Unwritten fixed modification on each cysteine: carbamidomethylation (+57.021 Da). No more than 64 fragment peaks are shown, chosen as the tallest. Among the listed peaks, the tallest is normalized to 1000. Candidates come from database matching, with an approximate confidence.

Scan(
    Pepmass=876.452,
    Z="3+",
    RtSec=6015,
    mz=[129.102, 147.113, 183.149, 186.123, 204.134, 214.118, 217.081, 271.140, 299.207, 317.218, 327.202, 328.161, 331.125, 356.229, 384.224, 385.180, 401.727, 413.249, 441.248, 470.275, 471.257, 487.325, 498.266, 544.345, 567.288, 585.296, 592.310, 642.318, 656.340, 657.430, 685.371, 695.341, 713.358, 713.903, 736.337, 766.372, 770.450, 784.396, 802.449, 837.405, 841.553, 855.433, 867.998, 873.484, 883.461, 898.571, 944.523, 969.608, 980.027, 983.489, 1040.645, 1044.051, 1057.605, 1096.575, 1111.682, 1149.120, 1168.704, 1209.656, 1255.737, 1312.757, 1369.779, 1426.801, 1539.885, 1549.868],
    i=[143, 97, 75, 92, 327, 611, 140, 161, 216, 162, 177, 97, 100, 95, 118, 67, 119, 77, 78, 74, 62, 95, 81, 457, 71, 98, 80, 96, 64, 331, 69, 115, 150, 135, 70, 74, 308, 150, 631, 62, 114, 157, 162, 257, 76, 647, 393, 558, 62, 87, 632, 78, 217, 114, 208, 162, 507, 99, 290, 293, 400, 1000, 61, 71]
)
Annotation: y1 +K 147.11 | y5 592.31 | y7 +PI 802.45 | y7++ 401.73 | y8 +A 873.48 | y9 +A 944.52 | y10 +I 1057.61 | y19++ 1044.05 | y21++ +PI 1149.12 | b2 +TD 217.08 | b3 +N 331.13 | b13++ 736.34 | y1-H2O 129.10
Peptide: TDNPIEEMGIKQDVIAAPISQMVK, probability 90%
Modified residues: none | Monoisotopic mass: 2626.3346 Da | Share of listed intensity explained: 19% | Order not shown by the fragments: T1-D2, P4-I5, E6-D13, P18-I19, S20-V23
Likely co-fragmented peptide: GGVIGGGSGAAAGAIIGGLIGK/2 at m/z 877.00, with y2 204.13 | b3 214.12 | y3 317.22 | b4 327.20 | b5 384.22 | b6 441.25 | y5 487.33 | b7 498.27 | y6 544.35 | b8 585.30 | b9 642.32 | y7 657.43 | b10 713.36 | b11 784.40 | y9 841.55 | b12 855.43 | y10 898.57 | y11 969.61 | b14 983.49 | y12 1040.65 | b15 1096.58 | y13 1111.68 | y14 1168.70 | b16 1209.66 | y15 1255.74 | y16 1312.76 | y17 1369.78 | y18 1426.80 | y19 1539.89 | b20 1549.87

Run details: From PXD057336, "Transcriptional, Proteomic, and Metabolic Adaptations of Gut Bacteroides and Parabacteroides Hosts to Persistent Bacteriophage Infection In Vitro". Protease for the digest: trypsin. These are HCD spectra acquired on Orbitrap Exploris 480.